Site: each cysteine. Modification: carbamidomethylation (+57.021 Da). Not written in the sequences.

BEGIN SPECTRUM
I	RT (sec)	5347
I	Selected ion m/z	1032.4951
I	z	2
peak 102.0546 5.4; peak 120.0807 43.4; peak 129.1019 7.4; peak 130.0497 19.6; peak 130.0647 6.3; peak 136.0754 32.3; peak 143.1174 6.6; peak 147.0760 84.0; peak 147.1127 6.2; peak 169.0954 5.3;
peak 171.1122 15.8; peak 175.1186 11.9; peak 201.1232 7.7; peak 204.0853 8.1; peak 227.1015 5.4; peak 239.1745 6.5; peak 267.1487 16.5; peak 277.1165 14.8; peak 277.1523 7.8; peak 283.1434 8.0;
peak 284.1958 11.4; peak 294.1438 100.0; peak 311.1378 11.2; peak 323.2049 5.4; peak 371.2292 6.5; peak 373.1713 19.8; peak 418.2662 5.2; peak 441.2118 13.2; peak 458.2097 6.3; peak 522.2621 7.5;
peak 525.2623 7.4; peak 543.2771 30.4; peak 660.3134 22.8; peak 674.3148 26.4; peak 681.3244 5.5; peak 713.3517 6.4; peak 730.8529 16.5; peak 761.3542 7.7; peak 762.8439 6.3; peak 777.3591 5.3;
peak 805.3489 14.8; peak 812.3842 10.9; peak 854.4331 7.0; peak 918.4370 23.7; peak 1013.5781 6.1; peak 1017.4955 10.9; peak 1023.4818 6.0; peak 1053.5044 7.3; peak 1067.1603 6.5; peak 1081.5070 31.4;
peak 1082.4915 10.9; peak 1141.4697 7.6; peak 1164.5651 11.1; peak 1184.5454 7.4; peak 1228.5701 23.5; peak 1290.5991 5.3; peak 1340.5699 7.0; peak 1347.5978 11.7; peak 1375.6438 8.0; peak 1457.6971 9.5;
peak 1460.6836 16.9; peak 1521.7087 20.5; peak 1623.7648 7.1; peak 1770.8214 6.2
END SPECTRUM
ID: VALSGDPPKDM(+15.99)GYLYFFQ [highly likely, 95%]
PTMs: oxidation on M11 | Chemical formula: C97H138N20O28S | Calculated monoisotopic mass: 2062.9710 Da | Intensity explained: 63% | Cleavages seen: 10 of 17 | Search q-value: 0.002 | Protein: Ubiquitin carboxyl-terminal hydrolase (AXG93_2381s1230, A0A176VP45) | Termini: one end was not made by the enzyme
Fragment ions:
ion	m/z
imm(F)	120.08
y1-NH3	130.05
imm(Y)	136.08
a2	143.12
y1	147.08
b2	171.11
LS internal	201.12
y2-NH3	277.12
YL internal	277.15
YF-CO internal	283.14
b3	284.20
y2	294.14
YF internal	311.14
PPK internal	323.20
b4	371.23
LSGD internal	373.17
y3	441.21
b6-H2O	525.26
b6	543.28
b13 2+	674.31
b14 2+	730.85
y12 2+	761.35
b15 2+	812.38
p-H2O 2+	1023.48
b12	1184.55
y12-CH4SO	1457.70
b14	1460.68
y12	1521.71
b15	1623.76
b16	1770.82

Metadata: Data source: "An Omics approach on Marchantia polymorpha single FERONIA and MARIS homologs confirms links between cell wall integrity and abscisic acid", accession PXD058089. The sample under study is from Marchantia polymorpha. Sample conditions: run type: fraction series; material: thallus with rhizoids; pooled conditions: Tak-1, Tak-2, Mpfer-1, Mpmri-1; extract: strong cation exchange fractionation; fraction: SCX fraction 6. Proteins were proteolysed with trypsin. The spectra come from Q Exactive Plus, and fragmentation was by HCD.